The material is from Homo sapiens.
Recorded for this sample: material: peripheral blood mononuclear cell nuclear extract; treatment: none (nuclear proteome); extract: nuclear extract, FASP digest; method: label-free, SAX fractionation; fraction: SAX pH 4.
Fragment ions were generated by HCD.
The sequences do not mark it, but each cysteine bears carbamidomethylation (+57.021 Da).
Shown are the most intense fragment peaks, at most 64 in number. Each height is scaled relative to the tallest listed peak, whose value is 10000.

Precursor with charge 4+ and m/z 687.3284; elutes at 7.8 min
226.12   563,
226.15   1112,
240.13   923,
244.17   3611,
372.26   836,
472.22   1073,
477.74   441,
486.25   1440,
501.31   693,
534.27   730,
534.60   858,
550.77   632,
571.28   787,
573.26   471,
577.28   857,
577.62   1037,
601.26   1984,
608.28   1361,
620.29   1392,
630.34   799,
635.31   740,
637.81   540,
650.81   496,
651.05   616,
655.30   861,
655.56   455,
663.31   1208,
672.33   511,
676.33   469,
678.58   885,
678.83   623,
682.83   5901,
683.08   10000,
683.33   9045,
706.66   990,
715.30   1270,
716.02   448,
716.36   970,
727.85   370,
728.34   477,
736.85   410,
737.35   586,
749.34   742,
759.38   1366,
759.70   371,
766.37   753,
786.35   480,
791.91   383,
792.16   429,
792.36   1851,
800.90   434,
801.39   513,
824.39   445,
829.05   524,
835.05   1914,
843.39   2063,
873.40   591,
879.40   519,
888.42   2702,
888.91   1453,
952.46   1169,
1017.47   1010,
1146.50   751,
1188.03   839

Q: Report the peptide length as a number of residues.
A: Its length is 22 residues.

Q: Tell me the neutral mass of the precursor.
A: Multiplying (m/z − 1.00728) by 4 gives a neutral mass of 2745.284 Da.

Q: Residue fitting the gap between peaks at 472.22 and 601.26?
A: The gap is 129.04, which matches glutamate (E), residue mass 129.04.

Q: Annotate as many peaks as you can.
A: {"y2-H2O": 226.15, "y2": 244.17, "y3": 372.26, "b4": 472.22, "b8-NH3++": 477.74, "b8++": 486.25, "y4": 501.31, "b13+++": 534.27, "b13+++ iso1": 534.60, "b9++": 550.77, "a5": 573.26, "b14+++": 577.28, "b14+++ iso1": 577.62, "b5": 601.26, "b10++": 608.28, "b15+++": 620.29, "y5": 630.34, "y15+++": 635.31, "y10++": 637.81, "b16+++": 663.31, "b11++": 672.33, "parent-H2O++++": 682.83, "parent-NH3++++": 683.08, "parent-NH3++++ iso1": 683.33, "b6": 715.30, "y17+++": 716.02, "b12-H2O++": 727.85, "b12-NH3++": 728.34, "b12++": 736.85, "b12++ iso1": 737.35, "b18+++": 749.34, "y6": 759.38, "y12++": 766.37, "b19+++": 792.36, "b13++": 800.90, "b13++ iso1": 801.39, "b20+++": 835.05, "b7": 843.39, "y14-H2O++": 879.40, "y7": 888.42, "y15++": 952.46, "y8": 1017.47, "y9": 1146.50, "b19++": 1188.03}

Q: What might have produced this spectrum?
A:
- RDAEENKKEDKEKEEEEEEKPK (probable, 90%)

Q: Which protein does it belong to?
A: Caldesmon (CALD1, Q05682), residues 178 to 199.

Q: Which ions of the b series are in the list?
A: b4, b5, b6, b7, b8, b9, b10, b11, b12, b13, b14, b15, b16, b18, b19 and b20.